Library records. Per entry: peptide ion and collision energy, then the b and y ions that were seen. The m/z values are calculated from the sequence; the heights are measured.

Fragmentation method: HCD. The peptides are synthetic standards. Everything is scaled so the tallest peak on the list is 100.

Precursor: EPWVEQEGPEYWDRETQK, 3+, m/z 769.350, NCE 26
147.113 | 3% y1+
227.103 | 3% b2+
275.171 | 1% y2+
376.219 | 2% y3+
413.182 | 2% b3+
481.738 | 1% y7++
512.250 | 1% b4+
563.270 | 3% y8++
641.293 | 1% b5+
661.363 | 3% y5+
676.318 | 8% y10++
704.828 | 37% y11++
776.390 | 1% y6+
833.379 | 33% y13++
897.900 | 100% y14++
898.394 | 88% b7+
947.434 | 35% y15++
962.469 | 2% y7+
1040.474 | 19% y16++
1125.532 | 3% y8+
1254.575 | 1% y9+
1408.649 | 2% y11+

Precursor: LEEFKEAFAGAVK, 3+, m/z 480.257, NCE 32
147.113 | 92% y1+
243.134 | 79% b2+
246.181 | 49% y2+
317.218 | 11% y3+
372.177 | 11% b3+
374.240 | 58% y4+
445.277 | 60% y5+
460.764 | 50% y9++
519.245 | 6% b4+
534.298 | 48% y10++
592.345 | 48% y6+
598.819 | 30% y11++
647.340 | 7% b5+
776.383 | 6% b6+
792.425 | 100% y8+
847.420 | 10% b7+
920.520 | 28% y9+
1067.588 | 8% y10+

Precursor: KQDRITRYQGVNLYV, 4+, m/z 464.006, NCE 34
118.086 | 21% y1+
281.150 | 5% y2+
372.188 | 1% b3+
416.227 | 2% b10+++
449.249 | 5% b11+++
449.764 | 1% b7++
487.264 | 24% b12+++
524.958 | 2% b13+++
531.296 | 1% b8++
595.325 | 2% b9++
607.345 | 1% y5+
623.836 | 9% b10++
673.370 | 20% b11++
730.392 | 100% b12++
786.934 | 8% b13++

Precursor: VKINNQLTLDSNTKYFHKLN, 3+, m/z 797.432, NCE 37
133.061 | 69% y1+
228.171 | 100% b2+
246.145 | 37% y2+
341.255 | 58% b3+
374.240 | 82% y3+
455.298 | 11% b4+
511.299 | 60% y4+
569.341 | 14% b5+
658.367 | 25% y5+
697.399 | 19% b6+
810.483 | 15% b7+
821.430 | 42% y6+
1050.573 | 12% y8+
1251.648 | 16% y10+
1366.675 | 13% y11+

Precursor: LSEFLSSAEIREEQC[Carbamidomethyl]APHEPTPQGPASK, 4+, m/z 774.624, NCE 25
147.113 | 5% y1+
201.123 | 30% b2+
234.145 | 7% y2+
330.166 | 18% b3+
402.235 | 5% y4+
477.234 | 18% b4+
590.318 | 3% b5+
623.315 | 18% y12++
658.833 | 4% y13++
684.367 | 13% y7+
711.344 | 9% y19+++
754.359 | 7% y20+++
778.038 | 11% y21+++
807.048 | 28% y22+++
810.399 | 2% b14++
836.059 | 100% y23+++
837.060 | 68% b22+++
873.754 | 75% y24+++
882.468 | 33% y9+
922.777 | 57% y25+++
931.921 | 3% y17++
965.791 | 43% y26+++
983.794 | 3% b27+++
994.801 | 37% y27+++
1011.511 | 7% y10+
1245.622 | 8% y12+
1253.585 | 5% y23++
1255.087 | 4% b22++

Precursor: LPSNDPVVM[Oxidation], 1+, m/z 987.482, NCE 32
166.053 | 10% y1+
211.144 | 11% b2+
265.122 | 57% y2+
298.176 | 4% b3+
364.190 | 3% y3+
412.219 | 11% b4+
461.243 | 100% y4+
527.246 | 94% b5+
576.270 | 7% y5+
624.299 | 6% b6+
690.313 | 2% y6+
723.367 | 35% b7+
822.436 | 18% b8+
874.398 | 10% y8+

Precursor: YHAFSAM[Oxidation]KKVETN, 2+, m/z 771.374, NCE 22
234.108 | 12% y2+
301.130 | 63% b2+
363.151 | 9% y3+
372.167 | 25% b3+
462.219 | 7% y4+
519.235 | 15% b4+
590.303 | 30% b10++
590.314 | 30% y5+
621.313 | 23% y11++
654.824 | 57% b11++
689.843 | 23% y12++
705.348 | 100% b12++
936.482 | 13% y8+
1023.514 | 18% y9+
1170.582 | 11% y10+
1179.598 | 17% b10+
1241.620 | 43% y11+